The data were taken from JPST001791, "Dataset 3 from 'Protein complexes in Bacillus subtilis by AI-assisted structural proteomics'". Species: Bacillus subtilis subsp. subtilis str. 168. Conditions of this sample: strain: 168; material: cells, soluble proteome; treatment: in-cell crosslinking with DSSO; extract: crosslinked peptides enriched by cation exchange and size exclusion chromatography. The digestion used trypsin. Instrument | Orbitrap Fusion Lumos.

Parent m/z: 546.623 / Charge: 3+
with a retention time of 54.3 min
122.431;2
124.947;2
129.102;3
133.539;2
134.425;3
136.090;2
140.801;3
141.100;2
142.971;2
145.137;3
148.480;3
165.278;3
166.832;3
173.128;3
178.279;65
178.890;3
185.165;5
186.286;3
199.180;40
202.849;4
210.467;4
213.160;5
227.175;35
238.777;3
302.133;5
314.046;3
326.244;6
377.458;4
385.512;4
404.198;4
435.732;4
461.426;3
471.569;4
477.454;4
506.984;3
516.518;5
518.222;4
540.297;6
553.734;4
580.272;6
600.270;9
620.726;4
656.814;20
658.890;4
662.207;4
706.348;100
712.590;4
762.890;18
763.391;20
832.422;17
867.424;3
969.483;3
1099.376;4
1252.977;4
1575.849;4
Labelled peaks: 832.42 -> y8; 969.48 -> y9 +H; 600.27 -> y11²⁺ +DD; 656.81 -> y12²⁺ +I; 706.35 -> y13²⁺ +V; 762.89 -> y14²⁺ +L; 227.18 -> b2 +IL; 326.24 -> b3 +V; 129.10 -> y1-H2O; 199.18 -> a2; 185.17 -> internal-LV-CO; 213.16 -> internal-LV; 763.39 -> y14²⁺ M+1
Best match: ILVIDDHPAVMEGTK
Confidence: good
Molecular formula: C72H120N18O23S; Theoretical neutral mass: 1636.8494 Da; Share of listed intensity explained: 57%; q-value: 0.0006; Organism: Bacillus subtilis; Observed mass: 1636.847 Da; Order not shown by the fragments: P8-K15